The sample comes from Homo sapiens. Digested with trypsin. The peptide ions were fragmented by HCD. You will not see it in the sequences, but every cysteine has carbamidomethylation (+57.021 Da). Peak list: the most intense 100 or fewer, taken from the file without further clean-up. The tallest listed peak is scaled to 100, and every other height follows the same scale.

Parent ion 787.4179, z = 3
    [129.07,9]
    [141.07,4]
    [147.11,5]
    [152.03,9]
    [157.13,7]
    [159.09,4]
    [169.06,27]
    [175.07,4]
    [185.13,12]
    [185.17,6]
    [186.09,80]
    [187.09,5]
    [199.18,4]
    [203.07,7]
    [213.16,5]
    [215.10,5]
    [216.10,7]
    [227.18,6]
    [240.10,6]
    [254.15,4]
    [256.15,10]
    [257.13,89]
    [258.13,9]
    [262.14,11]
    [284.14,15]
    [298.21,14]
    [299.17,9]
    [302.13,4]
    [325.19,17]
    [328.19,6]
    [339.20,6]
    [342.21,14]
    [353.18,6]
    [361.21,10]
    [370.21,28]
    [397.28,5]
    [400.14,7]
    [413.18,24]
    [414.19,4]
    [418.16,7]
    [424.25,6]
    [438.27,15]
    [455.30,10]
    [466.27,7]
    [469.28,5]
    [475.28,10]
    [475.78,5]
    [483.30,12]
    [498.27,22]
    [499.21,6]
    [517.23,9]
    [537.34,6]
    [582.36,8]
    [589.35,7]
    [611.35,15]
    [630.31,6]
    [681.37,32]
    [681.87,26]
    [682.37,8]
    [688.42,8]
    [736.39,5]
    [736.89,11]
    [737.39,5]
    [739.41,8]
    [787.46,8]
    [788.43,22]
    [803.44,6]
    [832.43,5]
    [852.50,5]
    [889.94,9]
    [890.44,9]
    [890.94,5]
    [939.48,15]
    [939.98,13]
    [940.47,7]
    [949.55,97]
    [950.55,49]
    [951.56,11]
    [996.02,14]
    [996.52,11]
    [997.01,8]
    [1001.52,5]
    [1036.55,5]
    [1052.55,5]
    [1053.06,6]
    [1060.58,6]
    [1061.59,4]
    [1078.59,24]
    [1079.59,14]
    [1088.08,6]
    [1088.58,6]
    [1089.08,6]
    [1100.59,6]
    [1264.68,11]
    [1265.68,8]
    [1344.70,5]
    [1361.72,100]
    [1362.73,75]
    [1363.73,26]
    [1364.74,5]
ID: GQALLVNSSQ(deam)PWEPLQLHVDK, probability 0.75; GQALLVN(deam)SSQPWEPLQLHVDK, probability 0.25
Localization is not certain.
Protein: Erythropoietin (EPO, P01588) | Species: Homo sapiens | Measured neutral mass: 2359.232 Da
Marked peaks for the leading candidate: 147.11 y(1), 157.13 int. AL-CO, 159.09 imm. W, 169.06 b(2)-NH3, 175.07 int. SS, 185.13 int. AL, 185.17 int. LV-CO, 186.09 b(2), 187.09 b(2)+i, 199.18 int. LL-CO, 213.16 int. LV, 215.10 int. VD, 227.18 int. LL, 240.10 b(3)-NH3, 256.15 int. PW-CO, 257.13 b(3), 258.13 b(3)+i, 262.14 y(2), 284.14 int. PW, 298.21 int. ALL, 339.20 int. PLQ, 342.21 a(4), 353.18 b(4)-NH3, 361.21 y(3), 370.21 b(4), 397.28 int. ALLV, 413.18 int. Q(deam)PW, 414.19 int. Q(deam)PW+i, 418.16 int. NSSQ(deam), 455.30 a(5), 466.27 b(5)-NH3, 475.28 y(8)²⁺, 475.78 y(8)²⁺+i, 483.30 b(5), 498.27 y(4), 582.36 b(6), 589.35 int. PLQLH, 611.35 y(5), 681.37 y(11)²⁺, 681.87 y(11)²⁺+i, 682.37 y(11)²⁺+2i, 688.42 int. PLQLHV, 736.89 y(12)-H2O²⁺, 737.39 y(12)-H2O²⁺+i, 739.41 y(6), 852.50 y(7), 889.94 y(15)²⁺, 890.44 y(15)²⁺+i, 890.94 y(15)²⁺+2i, 939.48 y(16)²⁺, 939.98 y(16)²⁺+i, 949.55 y(8), 950.55 y(8)+i, 951.56 y(8)+2i, 996.02 y(17)²⁺, 996.52 y(17)²⁺+i, 997.01 y(17)²⁺+2i, 1052.55 y(18)²⁺, 1053.06 y(18)²⁺+i, 1060.58 y(9)-H2O, 1061.59 y(9)-H2O+i, 1078.59 y(9), 1079.59 y(9)+i, 1088.08 y(19)²⁺, 1088.58 y(19)²⁺+i, 1089.08 y(19)²⁺+2i, 1264.68 y(10), 1265.68 y(10)+i, 1344.70 y(11)-NH3, 1361.72 y(11), 1362.73 y(11)+i, 1363.73 y(11)+2i, 1364.74 y(11)+3i